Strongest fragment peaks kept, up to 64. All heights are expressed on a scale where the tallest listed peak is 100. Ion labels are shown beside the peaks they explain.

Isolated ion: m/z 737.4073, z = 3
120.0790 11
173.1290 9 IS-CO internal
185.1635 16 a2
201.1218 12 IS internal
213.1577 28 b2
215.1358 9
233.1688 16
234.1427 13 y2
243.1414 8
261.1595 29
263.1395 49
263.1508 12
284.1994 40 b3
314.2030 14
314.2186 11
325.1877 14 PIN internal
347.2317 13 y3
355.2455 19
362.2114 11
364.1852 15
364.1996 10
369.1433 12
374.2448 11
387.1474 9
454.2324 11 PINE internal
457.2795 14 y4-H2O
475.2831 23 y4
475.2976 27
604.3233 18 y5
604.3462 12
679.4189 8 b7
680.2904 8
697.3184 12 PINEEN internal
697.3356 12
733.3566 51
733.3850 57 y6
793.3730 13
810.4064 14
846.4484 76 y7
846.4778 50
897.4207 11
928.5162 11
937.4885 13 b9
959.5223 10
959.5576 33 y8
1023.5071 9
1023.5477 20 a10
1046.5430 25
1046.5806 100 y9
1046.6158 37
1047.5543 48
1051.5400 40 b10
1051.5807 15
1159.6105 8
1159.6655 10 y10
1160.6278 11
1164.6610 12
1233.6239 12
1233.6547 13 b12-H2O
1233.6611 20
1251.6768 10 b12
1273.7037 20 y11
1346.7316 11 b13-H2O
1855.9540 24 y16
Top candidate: LVAAPINEENISLIEEQLSK (possible); LVAAPLNEENISLIEEQLSK (possible)
Mass alone cannot separate the I and L versions.

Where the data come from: Source species: Strongyloides stercoralis. The study characterises the proteome of Strongyloides stercoralis infective third-stage larvae (iL3) cultured from the stool of an infected person. Identified proteins were annotated by GO and InterPro terms and screened for low homology and predicted B-cell epitopes to propose serodiagnostic candidates. There is no comparison between conditions. Cleavage enzyme: trypsin. Measured on TripleTOF 5600.